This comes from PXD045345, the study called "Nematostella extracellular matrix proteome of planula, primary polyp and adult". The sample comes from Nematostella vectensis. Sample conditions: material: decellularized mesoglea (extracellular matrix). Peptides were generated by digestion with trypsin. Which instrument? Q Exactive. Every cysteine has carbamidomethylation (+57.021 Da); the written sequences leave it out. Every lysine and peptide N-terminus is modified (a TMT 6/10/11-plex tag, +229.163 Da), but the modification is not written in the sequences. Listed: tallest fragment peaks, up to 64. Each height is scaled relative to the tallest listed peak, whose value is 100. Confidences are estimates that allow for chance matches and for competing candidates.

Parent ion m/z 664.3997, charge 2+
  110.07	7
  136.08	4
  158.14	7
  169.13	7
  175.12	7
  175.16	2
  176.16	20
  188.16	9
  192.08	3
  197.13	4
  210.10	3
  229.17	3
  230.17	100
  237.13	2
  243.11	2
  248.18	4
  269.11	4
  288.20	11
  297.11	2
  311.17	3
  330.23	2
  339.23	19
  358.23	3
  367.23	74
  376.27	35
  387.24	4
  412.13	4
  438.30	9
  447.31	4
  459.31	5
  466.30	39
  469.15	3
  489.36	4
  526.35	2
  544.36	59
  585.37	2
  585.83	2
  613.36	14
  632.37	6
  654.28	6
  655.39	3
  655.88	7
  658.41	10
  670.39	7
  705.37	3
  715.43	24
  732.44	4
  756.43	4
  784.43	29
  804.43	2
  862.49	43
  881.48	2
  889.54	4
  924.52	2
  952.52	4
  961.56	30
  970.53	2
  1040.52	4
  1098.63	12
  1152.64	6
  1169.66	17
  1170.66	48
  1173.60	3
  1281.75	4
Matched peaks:
- 376.27: y1 +K
- 447.31: y2 +A
- 544.36: y3 +P
- 658.41: y4 +N
- 715.43: y5 +G
- 862.49: y6 +F
- 961.56: y7 +V
- 367.23: b1 +H
- 466.30: b2 +V
- 613.36: b3 +F
- 670.39: b4 +G
- 784.43: b5 +N
- 881.48: b6 +P
- 952.52: b7 +A
- 526.35: y3-H2O
- 339.23: a1
- 438.30: a2
- 585.37: a3
- 756.43: a5
- 924.52: a7
- 655.39: precursor-H2O^2+
- 655.88: precursor-NH3^2+
- 110.07: immonium H
- 230.17: intact tag
Sequence: HVFGNPAK (confidence 0.99)
Formula: C56[13C]8H100N14[15N]2O14
Monoisotopic mass: 1326.7814 Da
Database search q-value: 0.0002
Protein match: Coronin (NEMVEDRAFT_v1g206544, A7S473)
Location: 17-24
Taxon: Nematostella vectensis
Order not fixed by the main ion series: none